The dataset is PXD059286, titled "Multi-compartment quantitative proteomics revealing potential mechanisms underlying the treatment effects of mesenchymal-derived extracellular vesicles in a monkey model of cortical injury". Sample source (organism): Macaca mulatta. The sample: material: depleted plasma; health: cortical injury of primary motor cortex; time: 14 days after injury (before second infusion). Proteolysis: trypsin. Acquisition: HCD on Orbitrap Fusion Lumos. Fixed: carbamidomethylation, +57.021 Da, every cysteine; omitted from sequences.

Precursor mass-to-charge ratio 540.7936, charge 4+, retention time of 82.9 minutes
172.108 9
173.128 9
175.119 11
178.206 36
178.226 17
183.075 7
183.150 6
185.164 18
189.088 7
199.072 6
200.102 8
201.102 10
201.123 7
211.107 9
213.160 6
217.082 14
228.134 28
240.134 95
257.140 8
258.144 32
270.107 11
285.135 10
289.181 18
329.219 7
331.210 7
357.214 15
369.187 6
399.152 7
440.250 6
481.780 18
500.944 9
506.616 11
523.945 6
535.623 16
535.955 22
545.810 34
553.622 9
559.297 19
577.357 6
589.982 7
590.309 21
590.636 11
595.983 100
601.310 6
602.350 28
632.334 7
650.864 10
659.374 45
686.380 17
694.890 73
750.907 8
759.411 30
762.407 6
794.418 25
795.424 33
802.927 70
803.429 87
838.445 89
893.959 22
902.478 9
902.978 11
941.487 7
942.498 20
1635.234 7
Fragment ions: y1 (175.119), y4 (577.357), y4(2+) (289.181), y8(2+) (481.780), y9(2+) (545.810), y10(2+) (602.350), y11(2+) (659.374), y12(2+) (694.890), y13(2+) (759.411), y13(3+) (506.616), y14(2+) (802.927), y14(3+) (535.623), y15(2+) (838.445), y15(3+) (559.297), y16(2+) (902.478), b3 (258.144), b4 (357.214), y11-NH3(2+) (650.864), y12-NH3(2+) (686.380), y13-NH3(2+) (750.907), y14-NH3(2+) (794.418), y16-NH3(2+) (893.959), b3-H2O (240.134), a4 (329.219), internal QA-CO (172.108), internal SL-CO (173.128), internal LV-CO (185.164), internal SE-CO (189.088), internal SE-H2O (199.072), internal QA (200.102), internal SL (201.123), internal LV (213.160), internal SE (217.082), internal VQ (228.134), y14(3+) 13C (535.955), y14(2+) 13C (803.429), y16(2+) 13C (902.978)
Peptide call: GSLVQASEANLQAAKDFVRR
Probability correct: 0.99
Modified residues: none | Elemental formula: C92H154N30O30 | Matched intensity: 71% | Bond coverage: 12 of 19 | Measured neutral mass: 2159.145 Da